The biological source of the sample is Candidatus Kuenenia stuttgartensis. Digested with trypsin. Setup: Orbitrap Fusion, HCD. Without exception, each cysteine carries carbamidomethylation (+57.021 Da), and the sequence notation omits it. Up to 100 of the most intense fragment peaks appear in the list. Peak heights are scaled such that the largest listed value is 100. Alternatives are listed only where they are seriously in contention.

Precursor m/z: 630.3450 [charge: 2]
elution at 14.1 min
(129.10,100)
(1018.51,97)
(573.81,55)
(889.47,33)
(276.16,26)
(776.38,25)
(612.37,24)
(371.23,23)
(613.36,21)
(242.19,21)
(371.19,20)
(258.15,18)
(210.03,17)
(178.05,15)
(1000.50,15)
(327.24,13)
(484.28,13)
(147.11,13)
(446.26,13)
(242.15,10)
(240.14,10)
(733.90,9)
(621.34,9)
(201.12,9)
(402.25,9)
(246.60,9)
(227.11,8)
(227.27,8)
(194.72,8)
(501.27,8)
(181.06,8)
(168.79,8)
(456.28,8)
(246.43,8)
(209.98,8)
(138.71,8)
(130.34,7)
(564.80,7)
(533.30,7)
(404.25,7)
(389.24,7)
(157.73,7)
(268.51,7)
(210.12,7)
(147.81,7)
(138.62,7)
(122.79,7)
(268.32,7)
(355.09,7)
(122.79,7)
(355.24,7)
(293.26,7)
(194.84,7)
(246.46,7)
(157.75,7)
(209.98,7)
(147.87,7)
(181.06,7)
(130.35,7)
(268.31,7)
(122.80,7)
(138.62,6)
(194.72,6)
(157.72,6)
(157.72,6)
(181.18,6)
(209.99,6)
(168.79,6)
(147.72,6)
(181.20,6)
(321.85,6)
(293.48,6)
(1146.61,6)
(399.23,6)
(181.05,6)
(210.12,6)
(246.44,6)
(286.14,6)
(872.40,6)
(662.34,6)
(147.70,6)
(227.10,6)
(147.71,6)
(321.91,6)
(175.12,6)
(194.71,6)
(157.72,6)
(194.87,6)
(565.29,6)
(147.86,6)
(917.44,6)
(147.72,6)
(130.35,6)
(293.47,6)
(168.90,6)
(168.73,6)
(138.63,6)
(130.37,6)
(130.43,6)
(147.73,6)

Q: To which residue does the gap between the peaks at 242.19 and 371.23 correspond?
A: Gap 129.04: glutamate (E), residue mass 129.04.

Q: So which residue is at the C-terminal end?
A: Lysine (K).

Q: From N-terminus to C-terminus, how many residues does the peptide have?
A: 10 residues.

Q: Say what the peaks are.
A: 147.11 (y1 +K), 276.16 (y2 +E), 404.25 (y3 +K), 533.30 (y4 +E), 662.34 (y5 +E), 776.38 (y6 +N), 889.47 (y7 +I), 1018.51 (y8 +E), 1146.61 (y9 +K), 573.81 (y9^2), 242.19 (b2 +IK), 371.23 (b3 +E), 129.10 (y1-H2O), 258.15 (y2-H2O), 1000.50 (y8-H2O), 564.80 (y9-H2O^2), 565.29 (y9-NH3^2), 621.34 (prec-H2O^2)

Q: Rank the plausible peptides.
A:
1) IKEINEEKEK (very high)